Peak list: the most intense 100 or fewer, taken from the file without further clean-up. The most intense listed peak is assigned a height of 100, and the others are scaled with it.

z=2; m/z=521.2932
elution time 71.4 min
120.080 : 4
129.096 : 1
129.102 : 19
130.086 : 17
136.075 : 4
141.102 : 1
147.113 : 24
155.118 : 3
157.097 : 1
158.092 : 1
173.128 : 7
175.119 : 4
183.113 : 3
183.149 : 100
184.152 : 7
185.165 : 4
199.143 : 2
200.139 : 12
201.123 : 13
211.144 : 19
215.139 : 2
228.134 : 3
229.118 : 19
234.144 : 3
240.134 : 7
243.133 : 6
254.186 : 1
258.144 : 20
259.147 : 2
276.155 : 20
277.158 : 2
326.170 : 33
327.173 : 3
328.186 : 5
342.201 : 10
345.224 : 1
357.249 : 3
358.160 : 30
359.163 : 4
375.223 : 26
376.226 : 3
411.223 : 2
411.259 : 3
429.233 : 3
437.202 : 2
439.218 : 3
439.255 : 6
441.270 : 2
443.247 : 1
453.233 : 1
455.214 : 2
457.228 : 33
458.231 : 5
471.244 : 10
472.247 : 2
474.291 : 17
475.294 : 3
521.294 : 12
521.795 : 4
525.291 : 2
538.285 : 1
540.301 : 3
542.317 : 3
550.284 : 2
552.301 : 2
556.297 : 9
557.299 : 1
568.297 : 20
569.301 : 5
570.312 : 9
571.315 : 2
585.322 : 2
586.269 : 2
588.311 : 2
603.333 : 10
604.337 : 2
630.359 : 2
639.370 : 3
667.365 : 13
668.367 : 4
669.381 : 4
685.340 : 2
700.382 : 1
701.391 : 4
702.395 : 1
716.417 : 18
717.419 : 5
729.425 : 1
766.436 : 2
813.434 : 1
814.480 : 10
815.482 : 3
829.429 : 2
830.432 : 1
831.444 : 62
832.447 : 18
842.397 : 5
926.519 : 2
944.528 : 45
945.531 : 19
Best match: PLDLEVVEK
Match confidence: 99%
Mods: none
Precursor error: -3.4 ppm
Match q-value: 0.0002
Protein: RRM domain-containing protein (AXG93_203s1170, A0A176VK52)
Position in protein: 266-274
Stretches of unproven order: none
Explained peaks: 147.113 = y1; 276.155 = y2; 375.223 = y3; 474.291 = y4; 603.333 = y5; 716.417 = y6; 831.444 = y7; 944.528 = y8; 211.144 = b2; 326.170 = b3; 439.255 = b4; 568.297 = b5; 667.365 = b6; 766.436 = b7; 129.102 = y1-H2O; 130.086 = y1-NH3; 258.144 = y2-H2O; 585.322 = y5-H2O; 813.434 = y7-H2O; 926.519 = y8-H2O; 550.284 = b5-H2O; 183.149 = a2; 411.259 = a4; 540.301 = a5; 639.370 = a6; 521.294 = parent^2; 199.143 = int VV; 201.123 = int LD-CO; 215.139 = int LE-CO; 229.118 = int LD; 243.133 = int LE; 328.186 = int EVV; 342.201 = int LDL; 358.160 = int DLE; 441.270 = int LEVV; 457.228 = int DLEV; 471.244 = int LDLE; 184.152 = a2 M+1; 259.147 = y2-H2O M+1; 277.158 = y2 M+1; 327.173 = b3 M+1; 359.163 = int DLE M+1; 376.226 = y3 M+1; 458.231 = int DLEV M+1; 472.247 = int LDLE M+1; 475.294 = y4 M+1; 521.795 = parent^2 M+1; 569.301 = b5 M+1; 604.337 = y5 M+1; 668.367 = b6 M+1; 717.419 = y6 M+1; 832.447 = y7 M+1; 945.531 = y8 M+1

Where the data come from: The sample material stems from Marchantia polymorpha. Protease used: trypsin. The spectra come from Orbitrap Exploris 480, and fragmentation was by HCD.